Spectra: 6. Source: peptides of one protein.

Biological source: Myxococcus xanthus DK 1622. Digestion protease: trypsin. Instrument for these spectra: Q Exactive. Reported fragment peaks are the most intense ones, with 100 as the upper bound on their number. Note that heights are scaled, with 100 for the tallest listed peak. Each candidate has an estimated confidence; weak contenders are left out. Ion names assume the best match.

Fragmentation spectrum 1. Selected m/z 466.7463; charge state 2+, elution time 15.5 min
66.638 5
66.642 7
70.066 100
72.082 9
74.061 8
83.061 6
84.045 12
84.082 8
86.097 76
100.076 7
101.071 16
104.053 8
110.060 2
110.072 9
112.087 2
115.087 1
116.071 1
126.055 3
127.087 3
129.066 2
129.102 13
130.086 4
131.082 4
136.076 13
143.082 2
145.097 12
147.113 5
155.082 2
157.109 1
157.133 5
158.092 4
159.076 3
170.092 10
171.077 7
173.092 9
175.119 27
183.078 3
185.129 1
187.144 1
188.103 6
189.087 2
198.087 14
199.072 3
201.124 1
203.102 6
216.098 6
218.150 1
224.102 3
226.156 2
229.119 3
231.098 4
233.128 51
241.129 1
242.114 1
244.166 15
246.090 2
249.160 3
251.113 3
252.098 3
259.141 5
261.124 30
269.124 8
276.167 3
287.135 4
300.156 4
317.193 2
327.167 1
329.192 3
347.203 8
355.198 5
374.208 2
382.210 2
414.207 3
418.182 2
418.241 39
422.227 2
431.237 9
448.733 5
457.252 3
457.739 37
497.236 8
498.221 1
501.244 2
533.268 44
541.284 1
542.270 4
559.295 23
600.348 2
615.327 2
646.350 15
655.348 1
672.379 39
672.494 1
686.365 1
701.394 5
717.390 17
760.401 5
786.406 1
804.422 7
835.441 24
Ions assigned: 86.097 imm(L/I), 533.268 y5, 418.241 y4, 457.739 parent-18^2, 175.119 y1, 717.390 y7, 101.071 a1, 646.350 y6, 198.087 b2-18, 84.045 imm(Q-17), 74.061 imm(T), 269.124 b3-18, 347.203 y3, 497.236 b5-18, 804.422 y8, 216.098 b2, 188.103 a2, 259.141 a3, 158.092 y1-17, 287.135 b3, 300.156 int ALD, 199.072 b2-17, 276.167 y2, 329.192 y3-18, 382.210 b4-18, 112.087 imm(R-17), 498.221 b5-17, 157.109 y1-18, 786.406 y8-18
Proposed sequence: QSALDAATR
Confidence: probable

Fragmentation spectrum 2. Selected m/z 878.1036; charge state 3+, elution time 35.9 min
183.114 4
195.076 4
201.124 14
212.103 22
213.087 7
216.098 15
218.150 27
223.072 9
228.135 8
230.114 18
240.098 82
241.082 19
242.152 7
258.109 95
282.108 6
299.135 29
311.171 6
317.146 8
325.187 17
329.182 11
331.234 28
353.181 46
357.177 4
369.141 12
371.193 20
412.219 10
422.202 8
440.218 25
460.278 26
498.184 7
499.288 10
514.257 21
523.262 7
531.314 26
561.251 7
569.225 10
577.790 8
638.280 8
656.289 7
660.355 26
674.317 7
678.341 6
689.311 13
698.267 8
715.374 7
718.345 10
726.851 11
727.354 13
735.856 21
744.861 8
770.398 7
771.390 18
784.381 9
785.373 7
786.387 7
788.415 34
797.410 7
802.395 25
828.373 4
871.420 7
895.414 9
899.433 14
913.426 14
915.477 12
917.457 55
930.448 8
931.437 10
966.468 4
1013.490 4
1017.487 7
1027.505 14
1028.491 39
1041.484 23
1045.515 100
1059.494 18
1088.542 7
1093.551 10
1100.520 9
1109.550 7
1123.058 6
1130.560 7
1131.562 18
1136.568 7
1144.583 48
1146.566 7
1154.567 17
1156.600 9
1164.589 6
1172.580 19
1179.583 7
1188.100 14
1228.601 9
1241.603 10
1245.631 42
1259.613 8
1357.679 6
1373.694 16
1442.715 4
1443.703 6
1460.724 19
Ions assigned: 1045.515 y9, 258.109 b2, 240.098 b2-18, 917.457 y8, 1144.583 y10, 353.181 b3-18, 1245.631 y11, 1028.491 y9-17, 788.415 y7, 299.135 int SQT-18, 331.234 y3, 218.150 y2, 660.355 y6, 531.314 y5, 460.278 y4, 802.395 b7, 440.218 b4-18, 1041.484 b9-18, 735.856 b13-18^2, 514.257 y9-18^2, 371.193 b3, 241.082 b2-17, 1460.724 y13, 1172.580 b10, 771.390 y7-17, 1059.494 b9, 230.114 a2, 1131.562 y20^2, 1154.567 b10-18, 1373.694 y12, 216.098 int SQ, 913.426 b8-18, 201.124 y2-17, 1027.505 y9-18, 1188.100 y21^2, 329.182 int QLS, 1241.603 b11-18, 931.437 b8, 499.288 int KEQL, 784.381 b7-18, 1228.601 y11-17, 577.790 b10-18^2, 1259.613 b11, 744.861 b13^2, 228.135 int VQ, 317.146 int SQT, 1179.583 y21-17^2, 656.289 b6-18, 785.373 b7-17, 770.398 y7-18, 523.262 y9^2, 242.152 int QL, 678.341 y12-18^2, 1443.703 y13-17, 311.171 int QLS-18, 357.177 int VQE, 1442.715 y13-18
Proposed sequence: EQLSSEKEQLSQTVQEQEAELAK
Confidence: secure

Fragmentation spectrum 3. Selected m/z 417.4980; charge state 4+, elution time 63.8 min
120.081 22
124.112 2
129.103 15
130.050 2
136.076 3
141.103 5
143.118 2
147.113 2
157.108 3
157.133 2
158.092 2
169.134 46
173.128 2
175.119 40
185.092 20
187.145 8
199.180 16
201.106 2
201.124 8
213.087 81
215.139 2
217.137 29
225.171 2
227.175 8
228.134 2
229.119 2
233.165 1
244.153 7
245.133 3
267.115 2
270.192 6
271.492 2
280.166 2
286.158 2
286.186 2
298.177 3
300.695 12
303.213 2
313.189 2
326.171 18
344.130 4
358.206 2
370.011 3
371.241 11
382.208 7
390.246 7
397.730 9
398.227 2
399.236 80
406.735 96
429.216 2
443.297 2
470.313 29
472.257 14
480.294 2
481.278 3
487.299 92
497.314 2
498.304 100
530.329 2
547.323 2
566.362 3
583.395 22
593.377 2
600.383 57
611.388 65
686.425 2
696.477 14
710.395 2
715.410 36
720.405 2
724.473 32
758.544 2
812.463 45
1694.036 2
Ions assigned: 498.304 b4, 406.735 y7^2, 487.299 y4, 213.087 int PD, 399.236 b3, 611.388 b5, 600.383 y5, 812.463 y7, 175.119 y1, 715.410 y6, 724.473 b6, 217.137 int LM-28, 583.395 a5, 185.092 int PS, 326.171 int PDL, 199.180 int LL-28, 696.477 a6, 472.257 y8^2, 300.695 y5^2, 371.241 a3, 397.730 y7-18^2, 201.124 int EV-28, 227.175 int LL, 390.246 y3, 382.208 b3-17, 244.153 y4^2, 270.192 b2, 344.130 int MPD, 157.108 y1-18, 298.177 int LPS, 245.133 int LM, 481.278 b4-17, 158.092 y1-17, 229.119 int EV, 271.492 y7^3, 303.213 y2, 593.377 b5-18, 280.166 int LPS-18, 358.206 y6^2, 313.189 int PSK, 286.186 y2-17, 480.294 b4-18
Proposed sequence: RIEVLLMPDLPSKR
Confidence: secure

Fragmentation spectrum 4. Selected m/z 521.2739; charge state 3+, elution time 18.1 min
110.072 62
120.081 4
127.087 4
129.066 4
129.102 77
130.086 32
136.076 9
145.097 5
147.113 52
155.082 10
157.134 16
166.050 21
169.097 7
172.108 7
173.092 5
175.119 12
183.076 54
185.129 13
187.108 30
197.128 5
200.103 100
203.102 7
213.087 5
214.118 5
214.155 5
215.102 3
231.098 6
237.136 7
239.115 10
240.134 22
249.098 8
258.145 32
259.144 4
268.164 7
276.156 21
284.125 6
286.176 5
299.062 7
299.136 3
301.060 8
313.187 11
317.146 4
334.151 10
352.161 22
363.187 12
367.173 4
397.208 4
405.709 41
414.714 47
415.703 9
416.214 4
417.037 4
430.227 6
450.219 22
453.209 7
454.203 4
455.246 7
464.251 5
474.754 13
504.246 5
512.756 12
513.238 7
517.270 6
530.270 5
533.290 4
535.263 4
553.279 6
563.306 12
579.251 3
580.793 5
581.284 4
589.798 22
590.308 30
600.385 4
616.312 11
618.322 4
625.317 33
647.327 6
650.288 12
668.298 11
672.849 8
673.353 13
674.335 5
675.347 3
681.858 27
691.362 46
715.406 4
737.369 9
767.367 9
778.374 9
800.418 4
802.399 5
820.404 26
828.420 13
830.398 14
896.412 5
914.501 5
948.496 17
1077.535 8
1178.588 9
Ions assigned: 200.103 b2, 129.102 y1-18, 183.076 b2-17, 147.113 y1, 691.362 y6, 625.317 y11^2, 130.086 y1-17, 258.145 y2-18, 681.858 y12^2, 820.404 y7, 589.798 y10^2, 450.219 y4, 276.156 y2, 948.496 y8, 157.134 int LA-28, 474.754 y8^2, 185.129 int LA, 673.353 y6-18, 563.306 y5, 363.187 y3, 313.187 b3, 616.312 y11-18^2, 737.369 y13-17^2, 1178.588 y10, 1077.535 y9, 672.849 y12-18^2, 203.102 int TE-28, 172.108 a2, 268.164 int LAT-18, 430.227 int ATEK, 231.098 int TE, 802.399 y7-18, 173.092 y3-18^2, 674.335 y6-17, 213.087 int TE-18, 580.793 y10-18^2, 530.270 y9-18^2, 286.176 int LAT, 416.214 int QLSS, 581.284 y10-17^2
Proposed sequence: AQLATEKEQLSSEK
Confidence: secure

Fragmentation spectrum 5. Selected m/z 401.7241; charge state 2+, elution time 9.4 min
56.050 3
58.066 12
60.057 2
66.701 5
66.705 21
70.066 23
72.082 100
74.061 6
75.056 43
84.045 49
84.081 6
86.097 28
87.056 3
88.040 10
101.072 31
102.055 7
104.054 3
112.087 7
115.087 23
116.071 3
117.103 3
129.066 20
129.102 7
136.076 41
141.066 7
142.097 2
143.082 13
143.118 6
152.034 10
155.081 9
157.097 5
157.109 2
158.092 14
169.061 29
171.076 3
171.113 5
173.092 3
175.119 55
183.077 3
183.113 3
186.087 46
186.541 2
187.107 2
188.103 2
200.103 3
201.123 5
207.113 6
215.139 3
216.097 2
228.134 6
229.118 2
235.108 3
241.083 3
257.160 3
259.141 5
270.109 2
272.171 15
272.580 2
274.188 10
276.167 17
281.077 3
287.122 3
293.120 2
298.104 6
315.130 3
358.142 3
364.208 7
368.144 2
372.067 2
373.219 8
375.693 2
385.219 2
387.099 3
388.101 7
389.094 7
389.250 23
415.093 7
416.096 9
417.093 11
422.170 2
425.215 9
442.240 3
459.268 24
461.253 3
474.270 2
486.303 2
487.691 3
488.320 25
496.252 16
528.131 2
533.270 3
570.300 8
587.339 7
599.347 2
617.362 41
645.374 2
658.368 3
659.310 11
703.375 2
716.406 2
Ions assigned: 72.082 imm(V), 175.119 y1, 84.045 imm(E-18), 186.087 b2, 617.362 y5, 101.072 imm(Q), 169.061 b2-17, 86.097 imm(L/I), 488.320 y4, 389.250 y3, 276.167 y2, 158.092 a2, 102.055 imm(E), 112.087 imm(R-17), 364.208 y6-18^2, 74.061 imm(T), 298.104 b3-17, 259.141 y2-17, 315.130 b3, 157.109 y1-18, 599.347 y5-18
Proposed sequence: GQEVLTR
Confidence: secure

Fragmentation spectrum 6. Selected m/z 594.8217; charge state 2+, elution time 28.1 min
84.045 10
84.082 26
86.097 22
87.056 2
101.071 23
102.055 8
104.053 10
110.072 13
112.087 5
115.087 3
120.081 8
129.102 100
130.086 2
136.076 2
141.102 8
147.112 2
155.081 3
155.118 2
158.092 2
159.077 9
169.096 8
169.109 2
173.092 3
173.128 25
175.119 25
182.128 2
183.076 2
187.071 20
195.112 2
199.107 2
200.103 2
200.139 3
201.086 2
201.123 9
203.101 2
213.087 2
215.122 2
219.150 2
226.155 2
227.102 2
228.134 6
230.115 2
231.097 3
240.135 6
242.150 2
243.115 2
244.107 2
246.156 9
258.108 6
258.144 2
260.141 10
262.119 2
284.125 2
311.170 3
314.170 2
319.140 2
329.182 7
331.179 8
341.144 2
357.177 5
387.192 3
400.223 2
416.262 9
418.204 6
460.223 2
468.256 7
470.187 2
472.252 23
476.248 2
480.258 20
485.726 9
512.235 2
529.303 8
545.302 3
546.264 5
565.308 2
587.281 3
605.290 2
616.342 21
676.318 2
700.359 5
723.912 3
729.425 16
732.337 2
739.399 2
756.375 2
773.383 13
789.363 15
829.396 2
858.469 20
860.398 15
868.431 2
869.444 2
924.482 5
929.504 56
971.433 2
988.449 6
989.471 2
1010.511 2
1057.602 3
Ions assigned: 929.504 y9, 84.082 imm(K-17), 175.119 y1, 86.097 imm(L/I), 616.342 y6, 858.469 y8, 729.425 y7, 773.383 b7, 260.141 b2, 84.045 imm(E-18), 104.053 imm(M), 416.262 y4, 529.303 y10^2, 102.055 imm(E), 331.179 b3, 258.108 int AEG, 112.087 imm(R-17), 545.302 y5, 1057.602 y10, 387.192 b7^2, 460.223 b4, 243.115 b2-17, 158.092 y1-17, 314.170 int AEI, 242.150 int GAI
Proposed sequence: MKAEIAEGAIR
Confidence: secure
Further peaks fit a co-eluting peptide: SLQAGWQQDR (2+), giving 201.123 b2, 329.182 b3, 418.204 y3, 546.264 y4, 732.337 y5, 789.363 y6, 860.398 y7

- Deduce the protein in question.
  Chemotaxis MotB protein (MXAN_7037, Q1CWS3).

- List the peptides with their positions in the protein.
  QSALDAATR (52-60), AQLATEKEQLSSEK (83-96), EQLSSEKEQLSQTVQEQEAELAK (90-112), MKAEIAEGAIR (124-134), GQEVLTR (163-169), RIEVLLMPDLPSKR (255-268).

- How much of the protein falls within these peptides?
  They cover 71 of 295 residues (24%).